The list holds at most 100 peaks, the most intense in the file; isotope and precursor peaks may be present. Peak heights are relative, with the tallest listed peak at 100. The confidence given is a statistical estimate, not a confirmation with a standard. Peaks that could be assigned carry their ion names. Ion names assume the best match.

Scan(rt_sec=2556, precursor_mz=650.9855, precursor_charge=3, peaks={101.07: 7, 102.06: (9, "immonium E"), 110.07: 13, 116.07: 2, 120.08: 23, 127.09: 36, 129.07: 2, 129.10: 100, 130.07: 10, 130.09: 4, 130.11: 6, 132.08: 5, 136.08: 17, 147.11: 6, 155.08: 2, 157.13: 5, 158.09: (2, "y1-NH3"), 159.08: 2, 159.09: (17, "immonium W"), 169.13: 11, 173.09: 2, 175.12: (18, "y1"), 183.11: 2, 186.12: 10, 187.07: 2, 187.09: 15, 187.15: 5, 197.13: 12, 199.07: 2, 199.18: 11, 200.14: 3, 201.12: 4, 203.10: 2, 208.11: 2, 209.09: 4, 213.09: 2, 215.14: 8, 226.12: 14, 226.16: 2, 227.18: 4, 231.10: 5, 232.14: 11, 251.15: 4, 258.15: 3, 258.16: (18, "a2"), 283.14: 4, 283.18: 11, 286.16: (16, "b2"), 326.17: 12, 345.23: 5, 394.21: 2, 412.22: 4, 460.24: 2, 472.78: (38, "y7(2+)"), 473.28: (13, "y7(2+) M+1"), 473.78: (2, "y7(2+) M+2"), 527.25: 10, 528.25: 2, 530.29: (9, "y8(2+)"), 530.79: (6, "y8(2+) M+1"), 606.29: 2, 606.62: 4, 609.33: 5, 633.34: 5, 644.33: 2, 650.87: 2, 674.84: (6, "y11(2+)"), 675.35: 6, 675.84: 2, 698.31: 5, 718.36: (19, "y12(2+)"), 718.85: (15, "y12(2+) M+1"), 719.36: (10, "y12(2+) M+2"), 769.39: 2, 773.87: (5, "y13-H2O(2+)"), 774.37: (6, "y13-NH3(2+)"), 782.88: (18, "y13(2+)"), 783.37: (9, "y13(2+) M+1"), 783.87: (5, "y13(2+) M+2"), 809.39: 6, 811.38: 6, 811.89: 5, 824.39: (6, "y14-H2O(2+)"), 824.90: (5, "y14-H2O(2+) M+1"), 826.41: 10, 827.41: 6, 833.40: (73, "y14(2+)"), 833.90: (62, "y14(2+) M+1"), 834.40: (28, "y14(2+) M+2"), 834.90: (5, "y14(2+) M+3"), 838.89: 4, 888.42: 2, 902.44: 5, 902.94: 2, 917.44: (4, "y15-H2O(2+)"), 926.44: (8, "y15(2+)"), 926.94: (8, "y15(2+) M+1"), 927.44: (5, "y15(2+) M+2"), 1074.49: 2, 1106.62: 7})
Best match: VWTESSSDDLRNVTWR
Chance of being right: 99%
Alternative assignments: none in contention
Modifications: none
Theoretical neutral mass: 1949.9232 Da
Error: +5.9 ppm
Taxon: Homo sapiens
Observed mass: 1949.935 Da

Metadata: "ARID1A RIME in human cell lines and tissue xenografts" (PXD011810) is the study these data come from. Source species: Homo sapiens. The study identifies chromatin-bound proteins interacting with ARID1A, BRG1 and estrogen receptor alpha in MCF7 breast cancer cells, and with estrogen receptor alpha in ER-positive patient-derived xenografts, using RIME (rapid immunoprecipitation mass spectrometry of endogenous proteins). IgG pull-downs serve as controls, and xenograft samples were quantified by TMT-multiplexed qPLEX-RIME. Sample details: treatment: BRG1 immunoprecipitation; extract: chromatin-bound proteins (RIME); method: Q Exactive HF, data-dependent MS2, label-free. Peptides were generated by digestion with trypsin. Fragmentation | HCD.